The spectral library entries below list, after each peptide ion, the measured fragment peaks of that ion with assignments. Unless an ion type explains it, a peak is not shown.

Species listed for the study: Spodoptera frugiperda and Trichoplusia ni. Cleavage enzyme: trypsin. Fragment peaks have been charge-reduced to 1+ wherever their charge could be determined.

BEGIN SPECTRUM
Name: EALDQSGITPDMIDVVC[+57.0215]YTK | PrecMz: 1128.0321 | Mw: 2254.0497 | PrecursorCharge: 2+
ProductMz;Relative intensity;assignment
129.102;1.6;y1-18
183.077;2.8;b2-18
201.087;10.8;b2
229.119;4.6;internal LD
244.093;9.9;internal DQ
248.160;5.0;y2
296.162;2.7;b3-18
344.126;3.9;internal PDM
357.178;8.2;internal LDQ
411.181;6.5;b4-18
457.213;4.2;internal PDMI
539.245;4.0;b5-18
571.255;33.3;y4
626.281;3.1;b6-18
670.318;15.8;y5
701.313;10.8;b7
769.390;28.5;y6
884.423;22.0;y7
997.498;3.5;y8
1340.625;100.0;y11
1441.659;26.0;y12
1611.764;12.4;y14
1698.790;8.7;y15
END SPECTRUM
How sure: almost certain

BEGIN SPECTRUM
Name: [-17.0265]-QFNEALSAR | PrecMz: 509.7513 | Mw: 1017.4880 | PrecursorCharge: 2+
ProductMz;Relative intensity;assignment
120.081;9.3;immonium F
158.092;3.0;y1-17
175.119;23.9;y1
226.082;14.3;internal NE-18
229.129;3.1;y2-17
231.113;41.1;a2
244.092;30.9;internal NE
246.156;16.6;y2
259.108;19.6;b2
297.119;6.1;internal NEA-18
315.131;13.0;internal NEA
333.188;98.8;y3
345.156;2.2;a3
373.150;56.8;b3
428.266;1.8;y4-18
446.273;100.0;y4
485.166;18.0;b4-17
502.194;39.3;b4
517.310;96.1;y5
556.203;7.1;b5-17
573.231;6.8;b5
628.343;15.1;y6-18
646.351;29.9;y6
760.395;9.5;y7
END SPECTRUM
How sure: almost certain